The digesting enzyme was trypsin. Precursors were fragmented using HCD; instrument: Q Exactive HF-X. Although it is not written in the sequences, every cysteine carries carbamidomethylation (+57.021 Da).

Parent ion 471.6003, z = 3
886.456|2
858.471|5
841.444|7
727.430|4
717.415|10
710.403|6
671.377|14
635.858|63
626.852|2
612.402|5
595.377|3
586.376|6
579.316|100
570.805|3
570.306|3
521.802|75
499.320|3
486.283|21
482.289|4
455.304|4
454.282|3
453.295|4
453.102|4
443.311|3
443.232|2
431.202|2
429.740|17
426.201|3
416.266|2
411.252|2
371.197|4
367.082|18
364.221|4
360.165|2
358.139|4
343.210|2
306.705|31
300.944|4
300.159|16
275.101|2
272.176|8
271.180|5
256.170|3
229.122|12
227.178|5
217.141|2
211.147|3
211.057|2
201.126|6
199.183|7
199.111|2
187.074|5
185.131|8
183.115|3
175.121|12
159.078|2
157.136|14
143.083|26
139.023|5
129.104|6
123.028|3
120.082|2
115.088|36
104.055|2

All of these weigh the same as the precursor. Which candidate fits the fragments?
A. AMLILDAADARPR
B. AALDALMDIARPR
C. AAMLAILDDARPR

B: AALDALMDIARPR.

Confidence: near certain, 99%
Fragment assignments: 104.055: immonium M; 115.088: a2; 143.083: b2; 157.136: internal AL-CO; 159.078: internal DA-CO; 175.121: y1; 185.131: internal AL; 187.074: internal DA; 201.126: internal LD-CO; 229.122: internal LD; 256.170: b3; 272.176: y2; 300.159: internal ALD; 306.705: y5^2; 360.165: internal LMD; 364.221: y6^2; 371.197: b4; 411.252: y3-NH3; 429.740: y7^2; 431.202: internal DALM; 482.289: y4-NH3; 486.283: y8^2; 499.320: y4; 521.802: y9^2; 570.306: y10-H2O^2; 570.805: y10-NH3^2; 579.316: y10^2; 595.377: y5-NH3; 612.402: y5; 626.852: y11-H2O^2; 635.858: y11^2; 671.377: y12^2; 710.403: y6-NH3; 727.430: y6; 841.444: y7-NH3; 858.471: y7